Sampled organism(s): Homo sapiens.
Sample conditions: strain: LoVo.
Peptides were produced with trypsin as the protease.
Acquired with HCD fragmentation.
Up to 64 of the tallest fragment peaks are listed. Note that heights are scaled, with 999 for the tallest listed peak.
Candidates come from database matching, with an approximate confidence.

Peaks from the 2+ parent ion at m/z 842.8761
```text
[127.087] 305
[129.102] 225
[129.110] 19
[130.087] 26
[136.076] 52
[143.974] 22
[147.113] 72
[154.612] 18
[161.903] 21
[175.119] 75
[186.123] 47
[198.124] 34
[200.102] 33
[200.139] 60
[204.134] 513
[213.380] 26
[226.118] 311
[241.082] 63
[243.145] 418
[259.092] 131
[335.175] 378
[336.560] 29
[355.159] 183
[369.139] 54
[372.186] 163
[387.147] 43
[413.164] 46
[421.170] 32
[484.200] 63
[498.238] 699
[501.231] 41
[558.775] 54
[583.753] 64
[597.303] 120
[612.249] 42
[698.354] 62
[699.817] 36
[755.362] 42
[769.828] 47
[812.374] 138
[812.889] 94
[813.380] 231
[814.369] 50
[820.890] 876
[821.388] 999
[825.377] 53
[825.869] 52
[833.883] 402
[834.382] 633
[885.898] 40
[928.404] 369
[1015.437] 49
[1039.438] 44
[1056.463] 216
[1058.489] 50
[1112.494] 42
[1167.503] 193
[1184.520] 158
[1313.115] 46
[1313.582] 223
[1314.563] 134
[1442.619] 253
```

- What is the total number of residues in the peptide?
  The peptide has 14 residues.

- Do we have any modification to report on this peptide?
  Yes, record carbamylation on the N-terminus.

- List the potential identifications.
  (+43.01)-AKEEQQDDTVYMGK (confident, 99%)

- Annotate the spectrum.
  y1-H2O+ at 129.10; y1-NH3+ at 130.09; imm(Y) at 136.08; y1+ at 147.11; y2-H2O+ at 186.12; y2+ at 204.13; b2-NH3+ at 226.12; int(EE-H2O) at 241.08; b2+ at 243.15; int(EE) at 259.09; y3+ at 335.18; b3-NH3+ at 355.16; b3+ at 372.19; b4-NH3+ at 484.20; y4+ at 498.24; b4+ at 501.23; y10-H2O++ at 583.75; y5+ at 597.30; y6+ at 698.35; b13++ at 769.83; y7+ at 813.38; y8+ at 928.40; y9-NH3+ at 1039.44; y9+ at 1056.46; y10-NH3+ at 1167.50; y10+ at 1184.52; y11+ at 1313.58; y12+ at 1442.62

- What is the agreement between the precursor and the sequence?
  The error is -2.0 ppm, given a calculated m/z of 842.8778.

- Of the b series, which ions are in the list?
  b2, b3, b4 and b13.

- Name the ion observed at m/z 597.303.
  Peak at m/z 597.303, assigned y5+: the last 5 residues (VYMGK), charge 1+.